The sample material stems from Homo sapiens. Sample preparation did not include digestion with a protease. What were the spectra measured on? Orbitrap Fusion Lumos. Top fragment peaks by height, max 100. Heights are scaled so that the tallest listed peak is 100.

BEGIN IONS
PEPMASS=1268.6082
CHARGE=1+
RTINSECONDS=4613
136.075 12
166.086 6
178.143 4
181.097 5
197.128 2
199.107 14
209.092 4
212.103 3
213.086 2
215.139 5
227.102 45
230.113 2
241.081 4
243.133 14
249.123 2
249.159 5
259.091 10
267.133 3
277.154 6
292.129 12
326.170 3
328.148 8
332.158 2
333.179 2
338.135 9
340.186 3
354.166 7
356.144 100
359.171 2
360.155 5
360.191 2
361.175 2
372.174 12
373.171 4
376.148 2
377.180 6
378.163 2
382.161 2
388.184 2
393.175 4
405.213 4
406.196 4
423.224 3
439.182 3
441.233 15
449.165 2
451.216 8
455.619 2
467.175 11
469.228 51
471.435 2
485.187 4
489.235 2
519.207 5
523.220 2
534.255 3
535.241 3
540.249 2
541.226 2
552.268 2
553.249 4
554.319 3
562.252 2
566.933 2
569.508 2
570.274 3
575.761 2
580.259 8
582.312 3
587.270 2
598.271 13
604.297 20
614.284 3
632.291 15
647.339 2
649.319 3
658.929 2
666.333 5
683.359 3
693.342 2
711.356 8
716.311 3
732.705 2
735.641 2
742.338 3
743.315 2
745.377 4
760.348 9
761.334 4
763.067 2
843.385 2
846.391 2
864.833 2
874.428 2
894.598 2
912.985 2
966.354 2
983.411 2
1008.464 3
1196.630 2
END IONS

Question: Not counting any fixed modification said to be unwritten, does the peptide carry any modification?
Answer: No, none to report.

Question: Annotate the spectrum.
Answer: 166.086 is y1+; 267.133 is y2+; 243.133 is b2+; 340.186 is b3+; 469.228 is b4+; 598.271 is b5+; 711.356 is b6+; 249.123 is y2-H2O+; 377.180 is y3-H2O+; 1008.464 is y8-H2O+; 580.259 is b5-H2O+; 693.342 is b6-H2O+; 215.139 is a2+; 441.233 is a4+; 570.274 is a5+; 683.359 is a6+; 338.135 is internal EPE-H2O; 354.166 is internal EEL-H2O; 356.144 is internal EPE; 372.174 is internal EEL; 388.184 is internal ELY-H2O; 393.175 is internal YQT; 405.213 is internal LYQ; 406.196 is internal ELY; 485.187 is internal EPEE; 534.255 is internal ELYQ; 535.241 is internal EELY; 632.291 is internal PEELY; 760.348 is internal PEELYQ; 136.075 is imm(Y)

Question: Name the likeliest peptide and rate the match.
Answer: LEPEELYQTF
Certainty: high

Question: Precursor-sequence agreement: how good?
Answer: From the calculated m/z, 1268.6045, an error of +2.9 ppm follows.

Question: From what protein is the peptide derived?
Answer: Elongation factor 2 (EEF2, P13639), residues 169 to 178.

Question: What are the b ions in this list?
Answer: b2, b3, b4, b5 and b6.

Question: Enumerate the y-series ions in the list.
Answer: y1 and y2.